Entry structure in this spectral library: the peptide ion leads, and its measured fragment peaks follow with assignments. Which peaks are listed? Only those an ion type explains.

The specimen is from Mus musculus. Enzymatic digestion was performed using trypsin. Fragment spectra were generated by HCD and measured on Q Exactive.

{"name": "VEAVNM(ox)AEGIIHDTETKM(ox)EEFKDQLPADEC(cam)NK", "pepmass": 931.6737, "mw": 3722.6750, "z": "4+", "MZ": [261.155, 262.085, 300.154, 333.121, 371.228, 399.223, 417.176, 421.185, 432.189, 550.227, 665.254, 833.344, 946.426, 955.441, 1022.135, 1057.465, 1074.481, 1109.161, 1109.492, 1165.013, 1189.514, 1222.524, 1259.069, 1291.065, 1317.604, 1318.605, 1347.603, 1432.660], "rel": [66, 128, 679, 54, 109, 57, 73, 111, 60, 215, 89, 1000, 151, 71, 80, 77, 102, 96, 225, 57, 184, 66, 59, 104, 61, 65, 66, 56], "annotation": ["y(2)", "int NM(ox)", "b(3)", "int NM(ox)A", "a(4)", "b(4)", "y(7)++", "y(3)", "int AVNM(ox)", "y(4)", "y(5)", "y(7)", "y(8)", "y(24)+++", "y(26)+++", "y(9)-NH3", "y(9)", "y(28)+++", "y(28)+++ M+1", "y(19)++", "y(10)", "y(20)++", "b(22)-H2O++", "y(21)++", "y(11)", "y(11) M+1", "y(22)++", "y(24)++"]}
Assignment confidence: secure, 99%